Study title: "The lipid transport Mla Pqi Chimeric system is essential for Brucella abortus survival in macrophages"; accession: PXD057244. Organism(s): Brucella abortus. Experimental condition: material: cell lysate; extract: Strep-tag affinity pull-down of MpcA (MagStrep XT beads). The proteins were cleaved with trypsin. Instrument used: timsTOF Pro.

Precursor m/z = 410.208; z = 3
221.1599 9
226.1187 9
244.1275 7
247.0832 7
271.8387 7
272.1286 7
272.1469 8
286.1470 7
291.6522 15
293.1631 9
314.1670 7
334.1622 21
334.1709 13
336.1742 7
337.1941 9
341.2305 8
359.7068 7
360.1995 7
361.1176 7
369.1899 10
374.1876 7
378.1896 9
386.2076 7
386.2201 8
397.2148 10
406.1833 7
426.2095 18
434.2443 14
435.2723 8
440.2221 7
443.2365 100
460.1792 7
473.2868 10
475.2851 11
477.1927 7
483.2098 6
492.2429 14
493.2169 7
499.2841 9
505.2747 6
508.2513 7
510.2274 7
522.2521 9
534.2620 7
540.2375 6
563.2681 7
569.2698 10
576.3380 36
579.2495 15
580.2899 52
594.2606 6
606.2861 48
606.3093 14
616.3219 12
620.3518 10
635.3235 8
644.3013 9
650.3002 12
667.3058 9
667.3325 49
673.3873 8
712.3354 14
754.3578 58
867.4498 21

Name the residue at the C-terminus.
Arginine [R].

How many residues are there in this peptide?
11 amino acid residues.

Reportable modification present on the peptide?
None.

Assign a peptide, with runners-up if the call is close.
{"FVDLSSHGPNR": "99%"}

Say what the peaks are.
334.1709 [y6++], 369.1899 [y3-NH3], 386.2201 [y3], 406.1833 [int. HGPN], 426.2095 [y4-NH3], 443.2365 [y4], 563.2681 [y5-NH3], 580.2899 [y5], 650.3002 [y6-NH3], 667.3325 [y6], 754.3578 [y7], 867.4498 [y8]

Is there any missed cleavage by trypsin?
There are none.

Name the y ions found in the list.
y3, y4, y5, y6, y7 and y8.

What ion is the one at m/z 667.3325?
The signal at m/z 667.3325 corresponds to y6, namely the last 6 residues (SHGPNR), charge 1+.

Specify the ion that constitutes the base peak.
m/z 443.2365 corresponds to y4, i.e. the last 4 residues (GPNR), charge 1+.